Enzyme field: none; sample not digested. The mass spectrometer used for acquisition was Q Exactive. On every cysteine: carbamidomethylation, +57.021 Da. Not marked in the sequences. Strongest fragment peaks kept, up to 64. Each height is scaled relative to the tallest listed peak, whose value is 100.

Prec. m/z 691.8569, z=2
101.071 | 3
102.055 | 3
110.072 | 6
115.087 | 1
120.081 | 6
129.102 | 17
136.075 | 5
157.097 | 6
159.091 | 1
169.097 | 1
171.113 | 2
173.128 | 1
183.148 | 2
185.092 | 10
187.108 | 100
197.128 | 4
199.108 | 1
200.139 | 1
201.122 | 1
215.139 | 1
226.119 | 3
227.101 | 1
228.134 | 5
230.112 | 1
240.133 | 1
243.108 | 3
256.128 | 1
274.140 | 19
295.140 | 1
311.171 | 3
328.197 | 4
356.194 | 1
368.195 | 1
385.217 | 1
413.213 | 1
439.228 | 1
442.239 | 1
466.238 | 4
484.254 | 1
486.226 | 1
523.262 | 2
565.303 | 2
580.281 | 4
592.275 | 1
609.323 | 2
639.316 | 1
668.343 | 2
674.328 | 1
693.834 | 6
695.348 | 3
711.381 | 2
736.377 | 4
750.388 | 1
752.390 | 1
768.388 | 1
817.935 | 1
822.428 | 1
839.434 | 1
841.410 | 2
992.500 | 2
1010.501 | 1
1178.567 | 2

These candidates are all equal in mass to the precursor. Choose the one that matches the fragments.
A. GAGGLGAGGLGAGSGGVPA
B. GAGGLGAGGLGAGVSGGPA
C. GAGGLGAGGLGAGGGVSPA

C. Number of matched b and y ions: 8 for A, 8 for B and 10 for C.

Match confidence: firm, 99%
Fragment annotation: 187.108 (y2+), 274.140 (y3+), 243.108 (b4+), 356.194 (b5+), 413.213 (b6+), 484.254 (b7+), 711.381 (b10+), 768.388 (b11+), 839.434 (b12+), 1010.501 (b15+), 169.097 (y2-H2O+), 256.128 (y3-H2O+), 466.238 (b7-H2O+), 523.262 (b8-H2O+), 580.281 (b9-H2O+), 750.388 (b11-H2O+), 992.500 (b15-H2O+), 101.071 (a2+), 328.197 (a5+), 385.217 (a6+), 129.102 (internal GV-CO), 157.097 (internal GV), 171.113 (internal GL), 185.092 (internal SP), 228.134 (internal GGL)